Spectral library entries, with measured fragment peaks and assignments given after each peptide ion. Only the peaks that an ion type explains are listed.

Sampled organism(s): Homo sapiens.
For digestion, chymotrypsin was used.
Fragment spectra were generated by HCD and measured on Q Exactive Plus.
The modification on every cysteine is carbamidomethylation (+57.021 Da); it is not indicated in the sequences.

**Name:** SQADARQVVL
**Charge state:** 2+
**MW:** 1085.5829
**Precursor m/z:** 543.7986
|| m/z || INTENSITY || ion ||
|| 101.071 || 12 || Q immonium ||
|| 132.102 || 20 || y1 ||
|| 188.103 || 5 || a2 ||
|| 198.088 || 6 || b2-H2O ||
|| 199.071 || 12 || b2-NH3 ||
|| 216.098 || 100 || b2 ||
|| 231.171 || 9 || y2 ||
|| 287.134 || 5 || b3 ||
|| 370.672 || 3 || b7-NH3^2 ||
|| 379.187 || 9 || b7^2 ||
|| 420.206 || 5 || b8-NH3^2 ||
|| 428.717 || 6 || b8^2 ||
|| 685.436 || 18 || y6 ||
|| 757.354 || 11 || b7 ||
|| 800.464 || 11 || y7 ||
|| 828.432 || 8 || a8 ||
|| 856.425 || 23 || b8 ||
|| 871.501 || 35 || y8 ||
|| 955.504 || 5 || b9 ||
Assignment confidence: 99%

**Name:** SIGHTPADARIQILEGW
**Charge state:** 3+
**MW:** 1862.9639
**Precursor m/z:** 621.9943
|| m/z || INTENSITY || ion ||
|| 102.055 || 7 || E immonium ||
|| 110.071 || 22 || H immonium ||
|| 159.091 || 52 || W immonium ||
|| 167.092 || 11 || int GH-CO ||
|| 173.128 || 15 || a2 ||
|| 187.086 || 13 || y1-H2O ||
|| 195.087 || 14 || int GH ||
|| 199.180 || 3 || int IL-CO ||
|| 201.123 || 6 || b2 ||
|| 205.097 || 96 || y1 ||
|| 215.138 || 3 || int LE-CO ||
|| 227.175 || 3 || int IL ||
|| 239.114 || 9 || int HT ||
|| 243.133 || 8 || int LE ||
|| 244.108 || 20 || y2-H2O ||
|| 262.118 || 100 || y2 ||
|| 278.124 || 6 || int GHT-H2O ||
|| 296.135 || 17 || int GHT ||
|| 367.208 || 20 || a4 ||
|| 373.150 || 10 || y3-H2O ||
|| 391.161 || 6 || y3 ||
|| 395.204 || 23 || b4 ||
|| 468.257 || 11 || a5 ||
|| 469.285 || 5 || int ARIQ ||
|| 478.240 || 14 || b5-H2O ||
|| 496.251 || 55 || b5 ||
|| 503.755 || 4 || b10^2 ||
|| 504.247 || 7 || y4 ||
|| 560.298 || 6 || b11^2 ||
|| 615.323 || 18 || b12-H2O^2 ||
|| 624.328 || 59 || b12^2 ||
|| 671.860 || 15 || b13-H2O^2 ||
|| 680.869 || 48 || b13^2 ||
|| 728.406 || 16 || b14-H2O^2 ||
|| 737.412 || 24 || b14^2 ||
|| 761.354 || 5 || b8-H2O ||
|| 792.927 || 21 || b15-H2O^2 ||
|| 801.932 || 23 || b15^2 ||
|| 821.440 || 14 || b16-H2O^2 ||
|| 830.444 || 14 || b16^2 ||
Assignment confidence: 99%

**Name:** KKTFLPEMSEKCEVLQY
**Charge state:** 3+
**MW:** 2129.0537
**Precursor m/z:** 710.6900
|| m/z || INTENSITY || ion ||
|| 101.071 || 39 || Q immonium ||
|| 102.055 || 7 || E immonium ||
|| 104.053 || 9 || M immonium ||
|| 120.081 || 30 || F immonium ||
|| 129.102 || 73 || b2^2 ||
|| 136.076 || 54 || Y immonium ||
|| 171.113 || 7 || b3-NH3^2 ||
|| 182.081 || 83 || y1 ||
|| 244.154 || 21 || b4-H2O^2 ||
|| 257.198 || 14 || b2 ||
|| 292.128 || 62 || y2-H2O ||
|| 293.111 || 49 || y2-NH3 ||
|| 310.138 || 26 || y2 ||
|| 358.143 || 6 || int PEM ||
|| 389.146 || 13 || int CEV ||
|| 406.197 || 11 || y3-NH3 ||
|| 422.748 || 7 || b7^2 ||
|| 488.269 || 7 || b8^2 ||
|| 517.243 || 10 || int KCEV ||
|| 590.400 || 6 || a5 ||
|| 600.384 || 7 || b5-H2O ||
|| 618.397 || 58 || b5 ||
|| 804.890 || 51 || b13^2 ||
|| 844.496 || 11 || b7 ||
|| 845.413 || 9 || b14-H2O^2 ||
|| 854.422 || 100 || b14^2 ||
|| 910.966 || 63 || b15^2 ||
|| 966.477 || 9 || b16-NH3^2 ||
|| 974.990 || 27 || b16^2 ||
|| 1191.606 || 11 || b10 ||
Assignment confidence: 99%

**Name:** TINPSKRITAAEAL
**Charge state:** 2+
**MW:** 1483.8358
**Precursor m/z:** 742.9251
|| m/z || INTENSITY || ion ||
|| 102.055 || 2 || E immonium ||
|| 132.102 || 12 || y1 ||
|| 143.081 || 2 || int AA ||
|| 173.092 || 3 || int TA ||
|| 187.144 || 100 || a2 ||
|| 197.128 || 3 || b2-H2O ||
|| 201.086 || 7 || int AE ||
|| 203.139 || 16 || y2 ||
|| 212.102 || 3 || int NP ||
|| 215.139 || 50 || b2 ||
|| 228.134 || 5 || int IN ||
|| 244.129 || 2 || int TAA ||
|| 272.123 || 5 || int AAE ||
|| 311.170 || 2 || b3-H2O ||
|| 313.188 || 2 || int PSK ||
|| 314.170 || 3 || y3-H2O ||
|| 329.181 || 20 || b3 ||
|| 332.181 || 2 || y3 ||
|| 343.162 || 2 || int AAEA ||
|| 541.821 || 2 || b10^2 ||
|| 569.834 || 2 || y11-H2O^2 ||
|| 577.338 || 4 || b11^2 ||
|| 578.836 || 14 || y11^2 ||
|| 626.854 || 4 || y12-H2O^2 ||
|| 627.354 || 5 || y12-H2O^2 13C ||
|| 627.857 || 7 || y12-H2O^2 13C2 ||
|| 632.855 || 2 || b12-H2O^2 ||
|| 633.349 || 2 || b12-NH3^2 ||
|| 635.859 || 27 || y12^2 ||
|| 641.860 || 16 || b12^2 ||
|| 677.377 || 17 || b13^2 ||
|| 733.923 || 4 || prec-H2O^2 ||
|| 734.422 || 5 || prec-H2O^2 13C ||
|| 797.466 || 3 || b7 ||
|| 844.491 || 4 || y8 ||
|| 910.549 || 2 || b8 ||
|| 972.590 || 2 || y9 ||
|| 1011.599 || 3 || b9 ||
|| 1059.616 || 3 || y10 ||
|| 1082.628 || 3 || b10 ||
|| 1138.660 || 3 || y11-H2O ||
|| 1153.667 || 4 || b11 ||
|| 1156.667 || 40 || y11 ||
|| 1252.703 || 2 || y12-H2O ||
|| 1253.686 || 3 || y12-NH3 ||
|| 1270.710 || 21 || y12 ||
|| 1282.707 || 6 || b12 ||
Assignment confidence: 99%